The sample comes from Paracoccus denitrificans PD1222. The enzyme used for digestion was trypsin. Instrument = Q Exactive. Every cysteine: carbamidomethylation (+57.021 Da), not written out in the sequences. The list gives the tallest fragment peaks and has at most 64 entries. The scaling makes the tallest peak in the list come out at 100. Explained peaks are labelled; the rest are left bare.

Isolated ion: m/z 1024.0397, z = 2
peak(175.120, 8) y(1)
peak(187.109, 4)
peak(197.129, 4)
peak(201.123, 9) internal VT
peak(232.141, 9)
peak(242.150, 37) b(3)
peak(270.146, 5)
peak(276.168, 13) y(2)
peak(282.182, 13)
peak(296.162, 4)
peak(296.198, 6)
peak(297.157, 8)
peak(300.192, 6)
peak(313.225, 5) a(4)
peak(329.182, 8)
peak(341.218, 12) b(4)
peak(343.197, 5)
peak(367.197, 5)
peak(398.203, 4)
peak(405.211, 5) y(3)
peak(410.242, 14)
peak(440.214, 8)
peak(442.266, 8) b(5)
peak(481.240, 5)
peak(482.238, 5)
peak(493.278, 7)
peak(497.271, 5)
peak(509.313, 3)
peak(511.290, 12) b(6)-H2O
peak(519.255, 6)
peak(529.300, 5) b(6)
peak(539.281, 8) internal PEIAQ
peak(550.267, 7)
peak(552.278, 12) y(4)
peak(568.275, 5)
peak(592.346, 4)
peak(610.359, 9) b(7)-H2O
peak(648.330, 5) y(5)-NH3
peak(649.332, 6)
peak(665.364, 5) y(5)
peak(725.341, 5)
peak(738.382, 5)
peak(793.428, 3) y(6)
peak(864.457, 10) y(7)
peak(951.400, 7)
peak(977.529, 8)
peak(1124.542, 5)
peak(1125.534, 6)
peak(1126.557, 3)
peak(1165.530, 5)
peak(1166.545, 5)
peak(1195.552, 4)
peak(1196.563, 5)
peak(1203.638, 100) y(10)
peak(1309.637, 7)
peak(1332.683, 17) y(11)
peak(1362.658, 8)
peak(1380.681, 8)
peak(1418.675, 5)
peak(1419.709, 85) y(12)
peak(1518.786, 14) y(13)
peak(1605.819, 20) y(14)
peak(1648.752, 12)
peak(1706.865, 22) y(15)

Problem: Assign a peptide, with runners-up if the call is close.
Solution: GAIVTSVSEPEIAQIFETR 99%
Apparently also in the isolation window: VSLVNDGPVTIWMDSADRA/2 at m/z 1023.50, with b(2) (187.11) | b(3) (300.19) | y(5) (519.26) | y(8) (951.40) | y(10) (1165.53) | y(13) (1418.68)